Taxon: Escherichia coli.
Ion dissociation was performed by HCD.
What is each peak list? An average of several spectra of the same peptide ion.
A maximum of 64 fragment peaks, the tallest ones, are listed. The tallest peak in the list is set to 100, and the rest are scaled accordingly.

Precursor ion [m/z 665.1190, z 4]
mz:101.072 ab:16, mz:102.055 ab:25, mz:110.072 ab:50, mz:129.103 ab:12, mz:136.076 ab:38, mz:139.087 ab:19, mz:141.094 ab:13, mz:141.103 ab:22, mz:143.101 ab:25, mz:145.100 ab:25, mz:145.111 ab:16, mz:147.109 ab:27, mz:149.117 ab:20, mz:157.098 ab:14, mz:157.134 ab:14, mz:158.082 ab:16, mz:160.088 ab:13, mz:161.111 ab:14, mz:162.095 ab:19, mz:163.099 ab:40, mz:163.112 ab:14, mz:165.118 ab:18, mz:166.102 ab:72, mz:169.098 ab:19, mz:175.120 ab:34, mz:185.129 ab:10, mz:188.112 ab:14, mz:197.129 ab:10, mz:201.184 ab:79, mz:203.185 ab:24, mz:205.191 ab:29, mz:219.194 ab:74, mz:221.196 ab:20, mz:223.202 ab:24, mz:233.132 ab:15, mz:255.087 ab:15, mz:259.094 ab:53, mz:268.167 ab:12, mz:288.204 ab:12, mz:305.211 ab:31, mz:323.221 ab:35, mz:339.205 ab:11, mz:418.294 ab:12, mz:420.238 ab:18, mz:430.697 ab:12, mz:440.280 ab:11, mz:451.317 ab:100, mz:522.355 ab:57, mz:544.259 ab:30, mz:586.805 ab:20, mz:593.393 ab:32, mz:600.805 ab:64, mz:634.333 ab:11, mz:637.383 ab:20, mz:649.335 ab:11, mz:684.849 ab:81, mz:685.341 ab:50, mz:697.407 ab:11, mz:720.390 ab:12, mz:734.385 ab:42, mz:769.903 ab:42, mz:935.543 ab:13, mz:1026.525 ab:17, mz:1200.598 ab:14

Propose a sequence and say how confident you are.
[+304.2054]-EC[+57.0215]EHLGGLPAVALAGGDLAAK[+304.2054]
Conf.: firm, 99%
Alternatives: none in contention

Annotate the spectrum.
451.32 y1 | 522.36 y2 | 593.39 y3 | 935.54 y7 | 430.70 b4^2+ | 544.26 b7^2+ | 1200.60 b8 | 600.81 b8^2+ | 649.34 b9^2+ | 684.85 b10^2+ | 734.39 b11^2+ | 769.90 b12^2+ | 268.17 GLP internal | 339.21 GLPA internal | 102.06 imm E | 110.07 imm H | 305.21 tag ion | 685.34 b10^2+ isotope

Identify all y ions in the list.
y1, y2, y3 and y7.